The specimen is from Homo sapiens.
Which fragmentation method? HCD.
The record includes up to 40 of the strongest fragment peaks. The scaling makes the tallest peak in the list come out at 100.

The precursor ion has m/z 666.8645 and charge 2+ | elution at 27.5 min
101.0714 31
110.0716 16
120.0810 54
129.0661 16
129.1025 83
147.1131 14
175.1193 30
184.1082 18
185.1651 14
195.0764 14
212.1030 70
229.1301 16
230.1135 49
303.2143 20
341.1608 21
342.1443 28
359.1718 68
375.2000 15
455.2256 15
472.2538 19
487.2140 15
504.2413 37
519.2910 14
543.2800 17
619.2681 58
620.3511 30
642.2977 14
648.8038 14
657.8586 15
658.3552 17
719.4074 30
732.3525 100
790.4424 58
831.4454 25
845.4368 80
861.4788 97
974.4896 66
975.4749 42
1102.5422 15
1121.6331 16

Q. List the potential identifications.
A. NPFLAAVTTN[Deamidated]RK, firm

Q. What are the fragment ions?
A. 147.1131 y1, 303.2143 y2, 519.2910 y4, 719.4074 y6, 790.4424 y7, 861.4788 y8, 1121.6331 y10, 212.1030 b2, 359.1718 b3, 472.2538 b4, 129.1025 y1-H2O, 195.0764 b2-NH3, 341.1608 b3-H2O, 342.1443 b3-NH3, 455.2256 b4-NH3, 184.1082 a2, 657.8586 parent-H2O^2+, 658.3552 parent-NH3^2+, 120.0810 immonium F

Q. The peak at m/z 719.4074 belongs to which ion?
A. The peak at m/z 719.4074 is the ion y6, which here means the last 6 residues (VTTNRK), charge 1+.

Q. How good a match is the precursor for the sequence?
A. Calculation gives m/z 666.8672, hence an error of -4.0 ppm.

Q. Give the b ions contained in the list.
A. b2, b3 and b4.

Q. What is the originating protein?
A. NADPH--cytochrome P450 reductase (POR, P16435), residues 280 to 291.